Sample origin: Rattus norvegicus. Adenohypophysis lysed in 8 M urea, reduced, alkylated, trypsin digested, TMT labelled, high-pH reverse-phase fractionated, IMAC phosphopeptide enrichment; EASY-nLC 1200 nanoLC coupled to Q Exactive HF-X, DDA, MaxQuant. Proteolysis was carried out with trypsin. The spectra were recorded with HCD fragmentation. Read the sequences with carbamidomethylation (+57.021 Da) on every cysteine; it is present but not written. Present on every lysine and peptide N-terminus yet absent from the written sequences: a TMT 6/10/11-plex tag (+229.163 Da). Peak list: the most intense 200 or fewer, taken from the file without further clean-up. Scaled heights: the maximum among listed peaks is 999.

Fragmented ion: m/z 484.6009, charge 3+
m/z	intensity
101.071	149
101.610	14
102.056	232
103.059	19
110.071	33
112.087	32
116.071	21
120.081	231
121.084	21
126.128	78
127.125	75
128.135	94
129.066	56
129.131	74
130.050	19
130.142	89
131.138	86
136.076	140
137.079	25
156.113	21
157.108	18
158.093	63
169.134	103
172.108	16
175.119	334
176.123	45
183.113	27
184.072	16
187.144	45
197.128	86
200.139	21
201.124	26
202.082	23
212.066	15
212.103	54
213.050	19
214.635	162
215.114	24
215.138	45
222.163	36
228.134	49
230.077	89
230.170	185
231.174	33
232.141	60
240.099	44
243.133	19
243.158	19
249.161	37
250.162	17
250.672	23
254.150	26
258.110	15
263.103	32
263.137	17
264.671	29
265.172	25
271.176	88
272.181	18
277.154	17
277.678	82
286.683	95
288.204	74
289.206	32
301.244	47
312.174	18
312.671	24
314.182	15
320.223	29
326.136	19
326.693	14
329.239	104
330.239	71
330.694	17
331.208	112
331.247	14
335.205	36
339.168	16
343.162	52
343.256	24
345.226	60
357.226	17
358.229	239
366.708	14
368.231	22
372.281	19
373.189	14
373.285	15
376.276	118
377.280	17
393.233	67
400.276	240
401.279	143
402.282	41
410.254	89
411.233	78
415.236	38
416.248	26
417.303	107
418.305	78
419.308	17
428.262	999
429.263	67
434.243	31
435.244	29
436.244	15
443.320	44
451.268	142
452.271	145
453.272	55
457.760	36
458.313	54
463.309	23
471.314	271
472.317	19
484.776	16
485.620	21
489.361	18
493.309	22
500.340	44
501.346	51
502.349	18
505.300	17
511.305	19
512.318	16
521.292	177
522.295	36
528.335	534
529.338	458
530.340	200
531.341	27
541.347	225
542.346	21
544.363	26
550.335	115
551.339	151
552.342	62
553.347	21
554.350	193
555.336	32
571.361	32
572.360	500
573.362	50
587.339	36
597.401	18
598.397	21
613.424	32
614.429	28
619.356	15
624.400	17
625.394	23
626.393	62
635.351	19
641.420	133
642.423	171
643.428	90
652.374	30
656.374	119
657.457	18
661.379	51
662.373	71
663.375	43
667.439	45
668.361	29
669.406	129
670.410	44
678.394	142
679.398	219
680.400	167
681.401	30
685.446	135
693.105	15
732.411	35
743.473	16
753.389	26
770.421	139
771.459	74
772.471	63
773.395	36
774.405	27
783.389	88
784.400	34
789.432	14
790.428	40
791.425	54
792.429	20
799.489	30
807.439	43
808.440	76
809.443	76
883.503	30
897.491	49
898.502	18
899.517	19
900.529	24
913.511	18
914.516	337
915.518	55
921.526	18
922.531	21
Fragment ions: 175.119 (y1 +R); 288.204 (y2 +I); 345.226 (y3 +G); 458.313 (y4 +L); 286.683 (y5++ +N); 669.406 (y6 +P); 335.205 (y6++); 393.233 (b1 +Y); 521.292 (b2 +Q); 668.361 (b3 +F); 783.389 (b4 +D); 157.108 (y1-H2O); 158.093 (y1-NH3); 271.176 (y2-NH3); 652.374 (y6-NH3); 326.693 (y6-NH3++); 101.071 (immonium Q); 112.087 (immonium R-NH3); 120.081 (immonium F); 136.076 (immonium Y); 230.170 (whole tag); 126.128 (reporter); 127.125 (reporter); 128.135 (reporter); 129.131 (reporter); 130.142 (reporter); 131.138 (reporter); 121.084 (immonium F iso1); 137.079 (immonium Y iso1); 176.123 (y1 iso1); 231.174 (whole tag iso1); 272.181 (y2-NH3 iso1); 289.206 (y2 iso1); 522.295 (b2 iso1); 670.410 (y6 iso1)
Best candidate: YQFDPNLGIR [0.99]
Precursor error: +2.6 ppm
Matched intensity: 20%
Measured neutral mass: 1450.781 Da
Probably mixed in: VAQLEQVYIR (3+, m/z 483.29): 400.276 (b2); 451.268 (y3); 528.335 (b3); 550.335 (y4); 641.420 (b4); 678.394 (y5); 807.439 (y6)